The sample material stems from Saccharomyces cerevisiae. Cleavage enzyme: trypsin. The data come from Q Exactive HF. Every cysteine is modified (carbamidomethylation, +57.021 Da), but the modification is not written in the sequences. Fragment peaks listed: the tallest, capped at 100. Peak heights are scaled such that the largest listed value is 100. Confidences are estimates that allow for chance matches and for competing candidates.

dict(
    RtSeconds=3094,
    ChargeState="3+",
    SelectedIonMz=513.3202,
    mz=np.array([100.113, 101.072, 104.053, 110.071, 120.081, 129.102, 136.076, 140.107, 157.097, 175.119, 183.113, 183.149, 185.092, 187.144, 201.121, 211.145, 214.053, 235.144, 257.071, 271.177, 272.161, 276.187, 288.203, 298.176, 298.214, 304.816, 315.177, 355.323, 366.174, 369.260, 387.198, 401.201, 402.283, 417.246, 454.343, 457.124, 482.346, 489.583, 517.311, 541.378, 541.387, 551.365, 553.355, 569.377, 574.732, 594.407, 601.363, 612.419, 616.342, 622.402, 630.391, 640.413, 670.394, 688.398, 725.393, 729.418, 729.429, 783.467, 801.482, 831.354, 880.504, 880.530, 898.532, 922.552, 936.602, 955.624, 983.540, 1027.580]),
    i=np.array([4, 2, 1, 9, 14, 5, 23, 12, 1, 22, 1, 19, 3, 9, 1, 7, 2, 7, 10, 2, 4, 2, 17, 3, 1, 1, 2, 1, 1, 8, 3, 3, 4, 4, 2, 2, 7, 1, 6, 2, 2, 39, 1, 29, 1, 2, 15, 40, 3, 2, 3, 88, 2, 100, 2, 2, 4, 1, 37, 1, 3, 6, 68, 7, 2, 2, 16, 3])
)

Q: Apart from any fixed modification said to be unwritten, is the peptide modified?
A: Yes, this peptide has propionylation on K10.

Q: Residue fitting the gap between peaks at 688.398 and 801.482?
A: Observed 113.084, residue mass 113.084, matched to leucine or isoleucine (L/I).

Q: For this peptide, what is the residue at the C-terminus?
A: Arginine [R].

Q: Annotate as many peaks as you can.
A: b2-NH3++ (120.081), y1+ (175.119), int(LS-H2O) (183.113), int(PL-CO) (183.149), int(LS) (201.121), int(PL) (211.145), y2-NH3+ (271.177), int(SK(+56.03)) (272.161), b5-H2O++ (276.187), y2+ (288.203), int(PLS) (298.176), b3+ (369.260), int(SK(+56.03)E) (401.201), y3+ (417.246), b4+ (482.346), a5+ (541.378), b5-H2O+ (551.365), b5+ (569.377), y4+ (601.363), a6+ (612.419), b6-H2O+ (622.402), b6+ (640.413), y5-H2O+ (670.394), y5+ (688.398), y6-H2O+ (783.467), y6+ (801.482), y7-H2O+ (880.530), y7+ (898.532)

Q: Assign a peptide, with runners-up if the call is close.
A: RVLLSAPLSK(+56.03)ELR
Certainty: very likely, 90%

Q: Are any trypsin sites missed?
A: Missed after R1; count 1.

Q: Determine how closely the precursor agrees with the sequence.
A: m/z (calc) = 513.3190; error = +2.3 ppm.

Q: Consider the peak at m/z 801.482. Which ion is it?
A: m/z 801.482: y6+, the last 6 residues (LSKELR), charge 1+.